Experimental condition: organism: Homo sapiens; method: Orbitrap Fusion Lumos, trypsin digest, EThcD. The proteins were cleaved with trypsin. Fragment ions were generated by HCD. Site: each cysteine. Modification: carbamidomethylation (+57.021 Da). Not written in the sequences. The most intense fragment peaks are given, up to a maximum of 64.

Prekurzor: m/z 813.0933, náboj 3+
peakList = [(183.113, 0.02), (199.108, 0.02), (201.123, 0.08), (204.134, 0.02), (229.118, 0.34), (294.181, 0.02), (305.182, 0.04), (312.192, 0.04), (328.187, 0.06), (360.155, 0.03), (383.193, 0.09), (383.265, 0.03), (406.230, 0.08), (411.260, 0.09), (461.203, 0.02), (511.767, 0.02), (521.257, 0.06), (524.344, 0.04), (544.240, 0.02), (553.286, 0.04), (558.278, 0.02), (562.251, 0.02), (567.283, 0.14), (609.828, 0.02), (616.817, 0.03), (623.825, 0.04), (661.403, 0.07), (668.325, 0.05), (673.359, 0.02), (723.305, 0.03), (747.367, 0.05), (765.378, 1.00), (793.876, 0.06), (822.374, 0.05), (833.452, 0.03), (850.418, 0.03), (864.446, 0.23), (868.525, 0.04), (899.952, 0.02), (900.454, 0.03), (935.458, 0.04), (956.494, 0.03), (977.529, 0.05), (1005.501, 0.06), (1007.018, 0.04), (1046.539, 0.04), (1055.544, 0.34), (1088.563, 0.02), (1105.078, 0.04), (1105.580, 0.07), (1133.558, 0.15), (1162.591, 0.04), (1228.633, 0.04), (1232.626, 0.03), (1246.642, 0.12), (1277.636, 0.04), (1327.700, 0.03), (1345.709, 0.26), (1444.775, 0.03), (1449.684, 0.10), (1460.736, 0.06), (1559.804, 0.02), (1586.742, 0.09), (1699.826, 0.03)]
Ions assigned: 199.108 internal PT, 201.123 a2+, 204.134 y2+, 229.118 b2+, 294.181 internal PTL-H2O, 305.182 y3+, 312.192 internal PTL, 328.187 b3+, 360.155 internal PFD, 383.193 y7++, 406.230 y4+, 411.260 internal VPTL, 461.203 internal PFDT, 521.257 y5+, 524.344 internal PTLVI, 562.251 internal PFDTT, 661.403 internal PTLVIH, 668.325 y6+, 747.367 y7-H2O+, 765.378 y7+, 793.876 y15++, 850.418 y16++, 864.446 y8+, 899.952 y17++, 900.454 y17++ isotope, 956.494 y18++, 977.529 y9+, 1007.018 y19++, 1046.539 y20-H2O++, 1055.544 y20++, 1088.563 y10-NH3+, 1105.078 y21++, 1105.580 y10+, 1162.591 y22++, 1277.636 y12+, 1449.684 y14+, 1460.736 b14+, 1586.742 y15+, 1699.826 y16+
Putative peptide: IDVPTLVIHGDGDQIVPFDTTGK
Assignment confidence: very strong
Mods: none | Error: +1.8 ppm | Share of listed intensity explained: 73% | Precursor neutral mass: 2436.258 Da | Stretches of unproven order: G10-D11, G12-D13, G22-K23